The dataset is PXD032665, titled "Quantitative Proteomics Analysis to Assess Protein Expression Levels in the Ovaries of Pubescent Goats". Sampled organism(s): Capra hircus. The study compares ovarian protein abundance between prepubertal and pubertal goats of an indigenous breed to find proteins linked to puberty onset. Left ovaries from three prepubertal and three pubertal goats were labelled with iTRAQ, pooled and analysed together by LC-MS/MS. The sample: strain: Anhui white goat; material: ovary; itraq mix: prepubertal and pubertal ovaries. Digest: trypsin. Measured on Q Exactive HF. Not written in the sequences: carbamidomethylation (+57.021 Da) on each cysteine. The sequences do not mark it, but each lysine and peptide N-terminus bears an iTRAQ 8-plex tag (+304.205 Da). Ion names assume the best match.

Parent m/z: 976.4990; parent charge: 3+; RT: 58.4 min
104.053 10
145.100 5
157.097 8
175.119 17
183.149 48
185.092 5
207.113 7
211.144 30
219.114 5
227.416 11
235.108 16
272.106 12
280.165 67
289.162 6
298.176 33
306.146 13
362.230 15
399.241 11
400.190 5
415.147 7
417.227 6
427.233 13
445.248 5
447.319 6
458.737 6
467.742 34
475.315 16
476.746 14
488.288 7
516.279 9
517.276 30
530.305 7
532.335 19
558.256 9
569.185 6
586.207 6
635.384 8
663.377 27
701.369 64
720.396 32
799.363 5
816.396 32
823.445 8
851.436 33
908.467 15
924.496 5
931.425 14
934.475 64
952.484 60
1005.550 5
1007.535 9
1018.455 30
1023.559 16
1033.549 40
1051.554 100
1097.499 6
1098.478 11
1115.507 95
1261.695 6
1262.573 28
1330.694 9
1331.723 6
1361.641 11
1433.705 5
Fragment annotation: y1 at 175.119; y2 at 289.162; y3 at 417.227; y4 at 530.305; y6 at 701.369; y7 at 816.396; y8 at 931.425; y9 at 1018.455; y10 at 1115.507; y10++ at 558.256; y11 at 1262.573; y12 at 1361.641; b1 at 362.230; b2 at 475.315; b3 at 532.335; b4 at 663.377; b5 at 720.396; b6 at 851.436; b7 at 952.484; b8 at 1051.554; b10 at 1261.695; y3-NH3 at 400.190; y7-NH3 at 799.363; y10-H2O at 1097.499; y10-NH3 at 1098.478; b7-H2O at 934.475; b8-H2O at 1033.549; b11-H2O at 1330.694; a2 at 447.319; a4 at 635.384; a6 at 823.445; a7 at 924.496; a8 at 1023.559; int. PS-CO at 157.097; int. PI-CO at 183.149; int. PS at 185.092; int. SF-CO at 207.113; int. PI at 211.144; int. FA at 219.114; int. SF at 235.108; int. TVP-H2O at 280.165; int. TVP at 298.176; int. SFA at 306.146; int. PSDD at 415.147; int. PISFA at 516.279; int. PSDDGN at 586.207; M immonium at 104.053
Putative IDs:
- GLGMGMTVPISFAVFPSDDGNLQNR (0.90)
Precursor error: +4.4 ppm; Share of listed intensity explained: 85%; Backbone bonds with an ion: 20 of 24; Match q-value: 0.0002; Organism: Capra hircus; Neutral mass: 2926.475 Da